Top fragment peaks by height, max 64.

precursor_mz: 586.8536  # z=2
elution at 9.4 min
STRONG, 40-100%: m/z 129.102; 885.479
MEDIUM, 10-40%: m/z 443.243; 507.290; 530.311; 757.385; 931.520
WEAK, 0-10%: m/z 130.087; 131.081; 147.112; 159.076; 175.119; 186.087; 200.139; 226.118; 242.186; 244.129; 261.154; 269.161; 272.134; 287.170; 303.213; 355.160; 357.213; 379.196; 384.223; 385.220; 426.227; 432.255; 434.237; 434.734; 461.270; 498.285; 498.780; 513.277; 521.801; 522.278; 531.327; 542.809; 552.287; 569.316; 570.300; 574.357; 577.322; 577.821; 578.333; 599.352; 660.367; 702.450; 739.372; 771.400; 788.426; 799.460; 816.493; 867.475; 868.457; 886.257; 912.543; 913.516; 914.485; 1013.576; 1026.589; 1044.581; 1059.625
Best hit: IKDNKLSLNK (99%)
Modifications: none
Calculated monoisotopic mass: 1171.6925 Da
Share of listed intensity explained: 43%
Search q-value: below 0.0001
Protein match: Carboxyl-terminal protease (Amuc_1631, B2UM07)
Location: 633-642
Organism: Akkermansia muciniphila
Measured neutral mass: 1171.693 Da
Order taken from the database: none
Peak labels:
| m/z | ion |
|---|---|
| 129.102 | y1-H2O |
| 931.520 | y8 |
| 530.311 | y9++ |
| 578.333 | prec-NH3++ |
| 521.801 | y9-NH3++ |
| 261.154 | y2 |
| 816.493 | y7 |
| 461.270 | y4 |
| 914.485 | y8-NH3 |
| 242.186 | b2 |
| 574.357 | y5 |
| 147.112 | y1 |
| 130.087 | y1-NH3 |
| 799.460 | b7 |
| 1059.625 | y9 |
| 913.516 | y8-H2O |
| 357.213 | b3 |
| 912.543 | b8 |
| 1026.589 | b9 |
| 599.352 | b5 |
| 244.129 | y2-NH3 |
| 702.450 | y6 |

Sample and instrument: The sample was obtained from Akkermansia muciniphila ATCC BAA-835. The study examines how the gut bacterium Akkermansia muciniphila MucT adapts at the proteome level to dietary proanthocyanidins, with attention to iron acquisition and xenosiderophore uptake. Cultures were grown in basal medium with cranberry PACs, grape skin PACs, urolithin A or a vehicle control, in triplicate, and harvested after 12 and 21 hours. Recorded for this sample: strain: MucT (ATCC BAA-835); material: cells; medium: basal medium; treatment: vehicle control; time: 21 h. Proteolysis: trypsin. MS instrument: Orbitrap Exploris 480 | fragmentation: HCD.